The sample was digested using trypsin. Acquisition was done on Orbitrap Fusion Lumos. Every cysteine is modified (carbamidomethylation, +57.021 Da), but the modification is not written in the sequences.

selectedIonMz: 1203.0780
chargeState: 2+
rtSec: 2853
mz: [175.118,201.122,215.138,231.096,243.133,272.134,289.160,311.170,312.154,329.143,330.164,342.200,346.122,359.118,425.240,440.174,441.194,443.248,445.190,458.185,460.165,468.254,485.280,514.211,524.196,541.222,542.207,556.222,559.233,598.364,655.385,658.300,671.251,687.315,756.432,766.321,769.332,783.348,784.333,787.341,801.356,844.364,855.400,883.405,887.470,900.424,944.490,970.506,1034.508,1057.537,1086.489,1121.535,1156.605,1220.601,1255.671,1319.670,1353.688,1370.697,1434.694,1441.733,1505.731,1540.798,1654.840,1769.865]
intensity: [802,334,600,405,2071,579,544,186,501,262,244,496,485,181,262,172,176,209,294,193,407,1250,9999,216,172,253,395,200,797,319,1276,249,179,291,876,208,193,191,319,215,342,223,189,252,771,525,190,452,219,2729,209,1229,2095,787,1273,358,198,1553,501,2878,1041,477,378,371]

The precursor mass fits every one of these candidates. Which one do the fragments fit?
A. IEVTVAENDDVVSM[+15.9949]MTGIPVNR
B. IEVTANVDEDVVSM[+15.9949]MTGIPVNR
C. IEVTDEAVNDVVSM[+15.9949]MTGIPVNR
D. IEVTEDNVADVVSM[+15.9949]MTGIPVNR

Choose D, IEVTEDNVADVVSM[+15.9949]MTGIPVNR.

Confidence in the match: fairly high, 95%
Peak labels:
175.12  y1
201.12  int VT
215.14  a2
231.10  int TE
243.13  b2
272.13  y2-NH3
289.16  y2
311.17  int PVN
312.15  int EVT-H2O
329.14  int DNV
330.16  int EVT
342.20  b3
346.12  int TED
359.12  int EDN
425.24  b4-H2O
443.25  b4
445.19  int VTED
458.19  int EDNV
460.17  int TEDN
468.25  y4-NH3
485.28  y4
598.36  y5
655.39  y6
687.32  b6
756.43  y7
783.35  b7-H2O
784.33  b7-NH3
801.36  b7
883.41  b8-NH3
887.47  y8
900.42  b8
970.51  y9-CH4SO
1034.51  y9
1057.54  y10-CH4SO
1086.49  b10
1121.54  y10
1156.61  y11-CH4SO
1220.60  y11
1255.67  y12-CH4SO
1319.67  y12
1370.70  y13-CH4SO
1434.69  y13
1441.73  y14-CH4SO
1505.73  y14
1540.80  y15-CH4SO
1654.84  y16-CH4SO
1769.87  y17-CH4SO